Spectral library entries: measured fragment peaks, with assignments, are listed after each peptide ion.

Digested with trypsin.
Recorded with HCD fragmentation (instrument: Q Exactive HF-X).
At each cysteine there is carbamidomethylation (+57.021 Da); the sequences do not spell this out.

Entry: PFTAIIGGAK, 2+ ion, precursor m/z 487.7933
101.073	24	?
102.057	12	?
104.055	15	?
110.073	86	?
120.083	29	immonium F
129.104	63	y1-H2O+
130.088	20	y1-NH3+
141.068	12	?
147.115	33	y1+
153.104	25	?
173.131	12	?
183.115	13	?
183.152	100	?
200.142	13	y2-H2O+
201.107	29	?
201.126	18	y2-NH3+
211.147	70	?
217.137	77	a2+
229.102	35	?
245.132	27	b2+
257.164	29	y3-H2O+
258.148	40	y3-NH3+
260.200	23	?
266.128	23	?
269.110	20	?
275.175	33	y3+
280.169	20	?
298.180	32	?
324.232	13	?
332.198	18	y4+
349.193	12	?
360.150	12	?
367.202	23	?
385.213	18	?
412.235	44	?
421.888	17	?
422.223	14	?
438.240	20	?
443.242	12	?
445.286	17	y5+
452.760	31	?
456.252	16	?
462.277	12	?
472.285	24	?
478.790	13	parent-H2O++
480.287	27	?
498.298	12	?
518.281	23	?
525.326	21	?
551.326	14	?
583.803	17	?
624.325	13	?
626.249	18	?
629.407	18	y7+
632.329	57	?
638.406	20	?
683.380	12	?
730.460	58	y8+
739.337	15	?
767.451	27	?
852.419	14	?
862.444	16	?
877.529	30	y9+
904.515	21	?
Estimated probability: 99%

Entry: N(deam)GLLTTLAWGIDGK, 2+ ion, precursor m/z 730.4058
104.055	20	?
120.083	37	?
129.104	32	y1-H2O+
131.072	8	?
133.088	100	?
136.077	9	?
147.115	11	y1+
169.136	27	?
173.131	9	?
175.122	19	?
177.115	25	?
185.167	7	?
186.126	9	y2-H2O+
187.147	7	?
197.131	20	?
201.126	17	?
204.137	12	y2+
213.163	7	?
215.142	10	?
217.139	10	?
229.121	9	?
244.132	9	?
245.079	7	?
245.134	14	?
258.150	17	a3+
261.161	9	?
286.144	63	b3+
300.951	17	?
314.212	8	?
319.167	18	y3+
326.175	11	?
333.193	9	?
371.234	7	a4+
387.276	12	?
399.230	7	b4+
419.622	8	?
441.201	24	?
446.279	12	?
489.272	23	y5+
533.315	30	?
615.388	8	?
675.357	22	y6+
680.383	45	?
712.407	10	?
713.398	26	?
746.397	26	y7+
767.461	9	?
779.451	8	?
780.459	10	?
835.378	9	?
836.375	10	?
859.477	21	y8+
894.478	14	?
960.533	21	y9+
966.417	11	?
967.423	21	?
1023.513	12	?
1024.533	20	?
1061.574	33	y10+
1092.650	7	?
1123.592	7	?
1174.669	14	y11+
1175.648	7	?
1220.654	9	?
Estimated probability: 98%